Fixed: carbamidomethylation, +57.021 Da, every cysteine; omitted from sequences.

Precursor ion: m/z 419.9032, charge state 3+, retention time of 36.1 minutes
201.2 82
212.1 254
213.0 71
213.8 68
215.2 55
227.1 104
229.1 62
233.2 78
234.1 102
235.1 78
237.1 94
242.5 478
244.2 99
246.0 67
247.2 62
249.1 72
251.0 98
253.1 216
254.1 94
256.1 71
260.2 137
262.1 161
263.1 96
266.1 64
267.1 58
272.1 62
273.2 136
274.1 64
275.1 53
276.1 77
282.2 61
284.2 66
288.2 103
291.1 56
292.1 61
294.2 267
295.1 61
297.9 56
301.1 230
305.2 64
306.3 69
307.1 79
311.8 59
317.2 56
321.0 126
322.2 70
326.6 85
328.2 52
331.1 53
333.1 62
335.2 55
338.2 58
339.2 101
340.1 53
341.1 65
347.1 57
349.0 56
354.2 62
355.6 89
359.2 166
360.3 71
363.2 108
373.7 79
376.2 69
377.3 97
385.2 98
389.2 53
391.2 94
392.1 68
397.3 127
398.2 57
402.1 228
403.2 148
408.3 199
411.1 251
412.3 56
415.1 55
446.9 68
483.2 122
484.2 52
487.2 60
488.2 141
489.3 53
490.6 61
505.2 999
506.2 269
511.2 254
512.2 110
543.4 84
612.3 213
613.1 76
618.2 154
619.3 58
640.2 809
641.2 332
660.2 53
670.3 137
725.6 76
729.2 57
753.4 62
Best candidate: GSRPIELPNFK
Confidence in the match: 99%
Elemental formula: C57H92N16O16 | Intensity explained: 36% | Bond coverage: 6 of 10 | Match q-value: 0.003 | Protein match: Dihydrolipoyl dehydrogenase (pdhD, P21880) | Residues: 148-158 | Protein's organism: Bacillus subtilis | Specificity: one end was not made by the enzyme
Peak annotations:
294.2: y2
408.3: y3
505.2: y4
618.2: y5
301.1: b3
511.2: b5
640.2: b6
753.4: b7
377.3: b7(2+)
391.2: y3-NH3
488.2: y4-NH3
273.2: a3
489.3: y4-NH3 iso1
506.2: y4 iso1
512.2: b5 iso1
619.3: y5 iso1
641.2: b6 iso1

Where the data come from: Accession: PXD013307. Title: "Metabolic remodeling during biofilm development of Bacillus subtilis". The sample was sourced from Bacillus subtilis subsp. subtilis NCIB 3610 = ATCC 6051 = DSM 10. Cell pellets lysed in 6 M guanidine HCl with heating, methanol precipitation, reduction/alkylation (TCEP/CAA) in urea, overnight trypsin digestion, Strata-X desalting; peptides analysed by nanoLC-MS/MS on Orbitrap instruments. Experimental condition: strain: NCIB 3610; material: pellicle biofilm cells; time: 28 h. Proteolytic enzyme: trypsin. Fragmentation = HCD. The fragment scans are low resolution (about ±0.5 m/z).